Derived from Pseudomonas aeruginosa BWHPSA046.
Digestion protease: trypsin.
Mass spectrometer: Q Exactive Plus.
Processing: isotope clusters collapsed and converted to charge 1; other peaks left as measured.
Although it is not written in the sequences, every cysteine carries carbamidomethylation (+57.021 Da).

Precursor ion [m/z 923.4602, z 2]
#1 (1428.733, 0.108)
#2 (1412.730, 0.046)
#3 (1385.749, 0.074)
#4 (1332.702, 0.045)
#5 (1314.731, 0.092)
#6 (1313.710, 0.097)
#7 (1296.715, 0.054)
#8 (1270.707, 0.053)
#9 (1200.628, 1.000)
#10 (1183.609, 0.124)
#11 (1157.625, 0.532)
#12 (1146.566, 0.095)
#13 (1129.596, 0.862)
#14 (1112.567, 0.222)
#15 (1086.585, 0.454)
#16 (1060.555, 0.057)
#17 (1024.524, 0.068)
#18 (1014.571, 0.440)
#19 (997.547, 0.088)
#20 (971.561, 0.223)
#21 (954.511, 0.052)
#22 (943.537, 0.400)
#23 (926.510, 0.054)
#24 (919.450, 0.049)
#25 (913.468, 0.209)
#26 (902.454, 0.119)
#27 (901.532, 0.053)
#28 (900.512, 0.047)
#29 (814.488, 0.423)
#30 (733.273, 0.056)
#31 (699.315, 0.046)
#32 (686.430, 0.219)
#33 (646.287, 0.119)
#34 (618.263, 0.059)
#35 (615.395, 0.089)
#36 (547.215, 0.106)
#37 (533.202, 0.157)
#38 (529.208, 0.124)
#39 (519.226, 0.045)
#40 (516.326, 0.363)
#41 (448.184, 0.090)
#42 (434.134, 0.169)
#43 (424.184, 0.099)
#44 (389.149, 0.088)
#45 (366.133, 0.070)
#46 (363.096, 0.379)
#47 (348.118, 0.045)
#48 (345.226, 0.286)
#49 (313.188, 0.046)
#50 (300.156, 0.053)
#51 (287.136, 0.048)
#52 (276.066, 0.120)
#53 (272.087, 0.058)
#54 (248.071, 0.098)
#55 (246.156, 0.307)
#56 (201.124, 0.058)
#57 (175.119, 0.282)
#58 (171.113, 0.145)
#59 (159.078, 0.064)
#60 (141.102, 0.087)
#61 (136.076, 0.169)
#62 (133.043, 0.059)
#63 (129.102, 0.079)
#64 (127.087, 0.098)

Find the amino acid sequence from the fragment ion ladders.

Neutral mass 1844.906 Da (precursor m/z 923.4602, 2+).

y ions read from the C-terminal end; the starting point is water plus a proton (19.018):
y1 175.119: +156.101 = R
y2 246.156: +71.037 = A
y3 345.226: +99.070 = V
y4 516.326: +171.100 = K(+43.01)
y5 615.395: +99.069 = V
y6 686.430: +71.035 = A
y7 814.488: +128.058 = Q
y8 943.537: +129.049 = E
y9 1014.571: +71.034 = A
y10 1129.596: +115.025 = D
y11 1200.628: +71.032 = A
y12 1313.710: +113.082 = L/I
y13 1428.733: +115.023 = D
MH+ - last y ion: 417.18 = a gap, not read here

In the b series, reading runs from the N-terminus and begins at a proton (1.007):
b2 171.113: +170.106 = a gap, perhaps A + V, or G + L/I
b? 533.202: +362.089 = a gap, not read here
b? 646.287: +113.085 = L/I

Given the precursor mass, the b ion at 171.113 and the y ion at 1428.733 break bonds that are 247.07 apart: a gap, perhaps C(+57.02) + S

Reading, N- to C-terminus: (170.106 Da)(247.07 Da)DLADAEQAVK[+43.0058]VAR (unresolved stretches are given as masses). Each L may be isoleucine.

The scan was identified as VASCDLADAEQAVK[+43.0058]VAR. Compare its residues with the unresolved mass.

VA weighs 170.106, for the gap of 170.106.
SC[+57.0215] weighs 247.063, for the gap of 247.07.
The peptide's calculated mass is 1844.905 Da.

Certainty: fairly confident
Identified fragments:
m/z 175.119: y1
m/z 246.156: y2
m/z 345.226: y3
m/z 516.326: y4
m/z 615.395: y5
m/z 686.430: y6
m/z 814.488: y7
m/z 943.537: y8
m/z 1014.571: y9
m/z 1129.596: y10
m/z 1200.628: y11
m/z 1313.710: y12
m/z 1428.733: y13
m/z 171.113: b2
m/z 533.202: b5
m/z 646.287: b6
m/z 926.510: y8-NH3
m/z 997.547: y9-NH3
m/z 1112.567: y10-NH3
m/z 1183.609: y11-NH3
m/z 699.315: b7-H2O
m/z 248.071: internal SC
m/z 276.066: internal CD
m/z 300.156: internal DLA
m/z 363.096: internal SCD
m/z 389.149: internal CDL
m/z 434.134: internal ASCD
m/z 133.043: Imm-C(cam)